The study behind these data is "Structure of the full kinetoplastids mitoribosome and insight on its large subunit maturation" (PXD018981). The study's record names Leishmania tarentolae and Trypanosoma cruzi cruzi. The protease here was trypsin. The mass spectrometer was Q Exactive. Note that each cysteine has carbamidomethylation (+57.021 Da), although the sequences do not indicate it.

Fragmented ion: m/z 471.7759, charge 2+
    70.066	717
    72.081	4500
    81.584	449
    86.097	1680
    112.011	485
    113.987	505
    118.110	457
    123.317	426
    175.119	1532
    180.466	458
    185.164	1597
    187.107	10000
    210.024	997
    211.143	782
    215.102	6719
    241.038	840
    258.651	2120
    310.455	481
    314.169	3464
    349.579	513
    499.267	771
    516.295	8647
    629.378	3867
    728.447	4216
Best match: DVVIPLMR (98%)
Modified residues: none
Formula: C42H75N11O11S
Precursor error: +0.4 ppm
Bonds covered: 4 of 7
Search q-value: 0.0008
Neutral mass: 941.537 Da
Residues whose order the peaks leave open: D1-V2, P5-M7
Labelled peaks: 175.119 -> y(1), 516.295 -> y(4), 258.651 -> y(4)²⁺, 629.378 -> y(5), 728.447 -> y(6), 215.102 -> b(2), 314.169 -> b(3), 499.267 -> y(4)-NH3, 187.107 -> a(2), 211.143 -> internal IP, 70.066 -> Imm-P, 72.081 -> Imm-V, 86.097 -> Imm-L/I